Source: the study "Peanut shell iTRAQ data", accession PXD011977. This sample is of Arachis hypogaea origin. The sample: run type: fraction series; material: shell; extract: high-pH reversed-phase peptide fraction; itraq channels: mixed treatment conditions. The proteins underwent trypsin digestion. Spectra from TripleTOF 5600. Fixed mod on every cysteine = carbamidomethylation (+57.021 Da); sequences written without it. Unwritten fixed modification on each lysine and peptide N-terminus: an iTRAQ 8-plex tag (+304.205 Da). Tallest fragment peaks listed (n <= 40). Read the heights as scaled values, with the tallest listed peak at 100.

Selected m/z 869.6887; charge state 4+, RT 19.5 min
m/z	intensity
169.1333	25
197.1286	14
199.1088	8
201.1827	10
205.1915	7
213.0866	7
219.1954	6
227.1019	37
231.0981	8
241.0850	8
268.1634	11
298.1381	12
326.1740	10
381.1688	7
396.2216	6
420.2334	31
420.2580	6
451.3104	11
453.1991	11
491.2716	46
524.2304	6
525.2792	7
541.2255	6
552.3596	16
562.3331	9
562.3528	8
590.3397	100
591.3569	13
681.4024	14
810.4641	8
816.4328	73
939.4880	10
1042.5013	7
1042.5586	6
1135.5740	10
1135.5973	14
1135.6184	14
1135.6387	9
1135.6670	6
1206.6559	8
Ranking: {"DAVPEPEATTEAPVAQETEAPVEEETK": "90%"}
Modified residues: only the fixed ones
Monoisotopic mass: 3474.7351 Da
Intensity explained: 71%
Bonds covered: 10 of 26
Peak assignments:
mz,ion
590.3397,b3
816.4328,b5
491.2716,b2
227.1019,internal-PE
420.2334,b1
169.1333,internal-VP-CO
552.3596,y2
197.1286,internal-VP
1135.6184,y7
681.4024,y3
298.1381,internal-PEA
451.3104,y1
268.1634,internal-AVP
939.4880,y5
1206.6559,y8
562.3528,a3
524.2304,internal-PEPEA
396.2216,internal-PVAQ